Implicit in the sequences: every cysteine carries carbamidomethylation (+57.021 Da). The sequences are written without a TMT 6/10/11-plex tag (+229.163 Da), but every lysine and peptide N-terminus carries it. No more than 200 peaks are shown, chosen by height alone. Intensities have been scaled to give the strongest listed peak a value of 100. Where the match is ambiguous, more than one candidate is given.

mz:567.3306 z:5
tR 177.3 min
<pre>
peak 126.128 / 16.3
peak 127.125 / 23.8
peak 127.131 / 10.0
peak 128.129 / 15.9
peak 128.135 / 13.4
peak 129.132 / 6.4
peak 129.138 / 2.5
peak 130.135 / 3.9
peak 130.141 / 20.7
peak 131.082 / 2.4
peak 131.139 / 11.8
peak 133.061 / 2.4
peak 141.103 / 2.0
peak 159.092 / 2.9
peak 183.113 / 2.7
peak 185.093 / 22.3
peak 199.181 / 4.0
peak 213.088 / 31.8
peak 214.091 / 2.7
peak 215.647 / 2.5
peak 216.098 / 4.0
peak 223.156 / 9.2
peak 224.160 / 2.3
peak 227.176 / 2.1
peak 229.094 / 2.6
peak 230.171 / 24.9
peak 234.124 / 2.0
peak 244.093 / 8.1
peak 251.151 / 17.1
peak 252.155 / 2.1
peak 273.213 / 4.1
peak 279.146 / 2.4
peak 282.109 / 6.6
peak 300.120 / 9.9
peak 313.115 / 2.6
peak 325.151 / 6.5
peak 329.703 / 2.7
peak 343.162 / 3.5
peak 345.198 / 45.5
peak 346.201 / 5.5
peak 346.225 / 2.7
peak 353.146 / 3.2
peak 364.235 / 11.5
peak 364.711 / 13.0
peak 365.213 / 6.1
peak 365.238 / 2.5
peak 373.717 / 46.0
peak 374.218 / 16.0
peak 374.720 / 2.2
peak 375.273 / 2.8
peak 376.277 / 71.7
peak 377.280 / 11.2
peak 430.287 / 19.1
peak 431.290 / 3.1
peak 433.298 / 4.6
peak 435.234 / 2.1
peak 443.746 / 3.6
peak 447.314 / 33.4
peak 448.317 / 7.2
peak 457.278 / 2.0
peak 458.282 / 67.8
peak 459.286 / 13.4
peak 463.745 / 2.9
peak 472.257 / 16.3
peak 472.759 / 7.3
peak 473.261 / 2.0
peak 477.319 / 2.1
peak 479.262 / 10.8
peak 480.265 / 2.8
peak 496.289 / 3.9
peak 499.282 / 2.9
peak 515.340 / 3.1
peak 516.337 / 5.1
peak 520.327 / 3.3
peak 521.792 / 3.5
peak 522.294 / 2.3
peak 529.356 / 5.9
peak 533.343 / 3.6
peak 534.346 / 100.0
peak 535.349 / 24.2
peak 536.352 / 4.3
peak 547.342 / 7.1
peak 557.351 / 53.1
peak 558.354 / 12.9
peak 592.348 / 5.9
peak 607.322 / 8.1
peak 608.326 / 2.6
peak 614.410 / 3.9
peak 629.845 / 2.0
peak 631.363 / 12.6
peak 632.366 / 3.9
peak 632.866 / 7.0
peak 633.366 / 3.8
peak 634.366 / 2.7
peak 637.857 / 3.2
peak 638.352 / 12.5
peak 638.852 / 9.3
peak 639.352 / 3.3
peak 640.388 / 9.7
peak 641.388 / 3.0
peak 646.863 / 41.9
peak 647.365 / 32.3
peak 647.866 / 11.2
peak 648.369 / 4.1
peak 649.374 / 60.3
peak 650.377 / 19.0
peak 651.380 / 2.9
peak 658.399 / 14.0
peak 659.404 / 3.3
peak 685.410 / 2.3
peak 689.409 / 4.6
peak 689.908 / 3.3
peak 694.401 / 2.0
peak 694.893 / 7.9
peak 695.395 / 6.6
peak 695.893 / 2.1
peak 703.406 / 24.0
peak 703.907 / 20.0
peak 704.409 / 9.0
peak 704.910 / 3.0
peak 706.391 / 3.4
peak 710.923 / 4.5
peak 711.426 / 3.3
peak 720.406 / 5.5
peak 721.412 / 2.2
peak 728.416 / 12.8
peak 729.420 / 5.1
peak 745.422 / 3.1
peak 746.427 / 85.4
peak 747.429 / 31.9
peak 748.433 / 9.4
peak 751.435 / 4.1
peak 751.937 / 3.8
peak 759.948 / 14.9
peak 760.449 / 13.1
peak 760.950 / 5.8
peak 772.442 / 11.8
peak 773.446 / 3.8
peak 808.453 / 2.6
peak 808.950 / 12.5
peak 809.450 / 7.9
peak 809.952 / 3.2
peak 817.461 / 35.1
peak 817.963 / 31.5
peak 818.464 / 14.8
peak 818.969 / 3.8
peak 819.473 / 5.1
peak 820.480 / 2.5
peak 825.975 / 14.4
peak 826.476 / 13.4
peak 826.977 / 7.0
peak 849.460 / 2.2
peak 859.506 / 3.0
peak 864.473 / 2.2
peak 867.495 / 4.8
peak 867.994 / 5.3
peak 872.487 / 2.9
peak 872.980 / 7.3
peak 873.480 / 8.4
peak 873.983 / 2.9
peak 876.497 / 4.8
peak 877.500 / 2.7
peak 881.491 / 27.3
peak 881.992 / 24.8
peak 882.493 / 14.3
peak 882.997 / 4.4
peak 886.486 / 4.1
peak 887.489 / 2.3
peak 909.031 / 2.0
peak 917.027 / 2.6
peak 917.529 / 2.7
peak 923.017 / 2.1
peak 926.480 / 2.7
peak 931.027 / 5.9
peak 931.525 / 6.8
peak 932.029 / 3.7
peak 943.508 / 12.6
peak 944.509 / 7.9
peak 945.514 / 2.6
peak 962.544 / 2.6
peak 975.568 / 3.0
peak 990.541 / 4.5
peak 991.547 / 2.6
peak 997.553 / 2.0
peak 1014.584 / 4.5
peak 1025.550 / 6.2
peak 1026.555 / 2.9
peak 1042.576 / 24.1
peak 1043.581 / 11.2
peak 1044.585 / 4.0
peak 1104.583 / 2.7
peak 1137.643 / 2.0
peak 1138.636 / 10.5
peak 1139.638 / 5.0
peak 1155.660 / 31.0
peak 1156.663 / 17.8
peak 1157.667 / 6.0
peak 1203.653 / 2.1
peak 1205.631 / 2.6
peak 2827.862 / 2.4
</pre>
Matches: {"DIVTNNGVIHLIDQVLIPDSAK": 0.99}
Precursor mass error: +0.1 ppm; Share of listed intensity explained: 86%; Backbone bonds with an ion: 21 of 21; Source protein: Periostin (POSTN, Q15063); Protein positions: 350-371; Precursor neutral mass: 2831.617 Da; Residues whose order the peaks leave open: none
Peak identities:
- y1, 376.277
- y2, 447.314
- y3, 534.346
- y4, 649.374
- y5, 746.427
- y5++, 373.717
- y6, 859.506
- b1, 345.198
- b2, 458.282
- b3, 557.351
- b4, 658.399
- b5, 772.442
- b6, 886.486
- b7, 943.508
- b8, 1042.576
- b9, 1155.660
- b10++, 646.863
- b11++, 703.406
- b12++, 759.948
- b13++, 817.461
- b14++, 881.491
- b15++, 931.027
- y2-NH3++, 215.647
- y3-H2O, 516.337
- y4-H2O, 631.363
- y5-H2O, 728.416
- y5-H2O++, 364.711
- b4-H2O, 640.388
- b7-NH3, 926.480
- b8-NH3, 1025.550
- b9-H2O, 1137.643
- b10-H2O++, 637.857
- b10-NH3++, 638.352
- b11-H2O++, 694.401
- b11-NH3++, 694.893
- b12-NH3++, 751.435
- b13-H2O++, 808.453
- b13-NH3++, 808.950
- b14-H2O++, 872.487
- b14-NH3++, 872.980
- a2, 430.287
- a3, 529.356
- a8, 1014.584
- int(PD-CO), 185.093
- int(LI-CO), 199.181
- int(PD), 213.088
- int(TN), 216.098
- int(IH-CO), 223.156
- int(LI), 227.176
- int(NN), 229.094
- int(DQ), 244.093
- int(IH), 251.151
- int(PDS-H2O), 282.109
- int(PDS), 300.120
- int(DQV), 343.162
- int(IHL), 364.235
- int(IHLI), 477.319
- int(HLID), 479.262
- cleaved tag, 230.171
- reporter, 126.128
- reporter, 127.125
- reporter, 127.131
- reporter, 128.129
- reporter, 128.135
- reporter, 129.132
- reporter, 129.138
- reporter, 130.135
- reporter, 130.141
- reporter, 131.139
- int(PD) M+1, 214.091
- int(IH-CO) M+1, 224.160
- int(IH) M+1, 252.155
- b1 M+1, 346.201
- y5-H2O++ M+1, 365.213
- int(IHL) M+1, 365.238
- y5++ M+1, 374.218
- y5++ M+2, 374.720
- y1 M+1, 377.280
- a2 M+1, 431.290
- y2 M+1, 448.317
- b2 M+1, 459.286
- int(HLID) M+1, 480.265
- y3 M+1, 535.349
- y3 M+2, 536.352
- b3 M+1, 558.354
- y4-H2O M+1, 632.366
- b10-NH3++ M+1, 638.852
- b10-NH3++ M+2, 639.352
- b4-H2O M+1, 641.388
- b10++ M+1, 647.365
- b10++ M+2, 647.866
- b10++ M+3, 648.369
- y4 M+1, 650.377
- y4 M+2, 651.380
- b4 M+1, 659.404
- b11-NH3++ M+1, 695.395
- b11-NH3++ M+2, 695.893
- b11++ M+1, 703.907
- b11++ M+2, 704.409
- b11++ M+3, 704.910
- y5-H2O M+1, 729.420
- y5 M+1, 747.429
- y5 M+2, 748.433
- b12-NH3++ M+1, 751.937
- b12++ M+1, 760.449
- b12++ M+2, 760.950
- b5 M+1, 773.446
- b13-NH3++ M+1, 809.450
- b13-NH3++ M+2, 809.952
- b13++ M+1, 817.963
- b13++ M+2, 818.464
- b13++ M+3, 818.969
- b14-NH3++ M+1, 873.480
- b14-NH3++ M+2, 873.983
- b14++ M+1, 881.992
- b14++ M+2, 882.493
- b14++ M+3, 882.997
- b6 M+1, 887.489
- b15++ M+1, 931.525
- b15++ M+2, 932.029
- b7 M+1, 944.509
- b7 M+2, 945.514
- b8-NH3 M+1, 1026.555
- b8 M+1, 1043.581
- b8 M+2, 1044.585
- b9 M+1, 1156.663
- b9 M+2, 1157.667

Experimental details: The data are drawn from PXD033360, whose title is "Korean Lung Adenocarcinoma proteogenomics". Biological source: Homo sapiens. Proteolytic enzyme: trypsin. These are HCD spectra acquired on Q Exactive.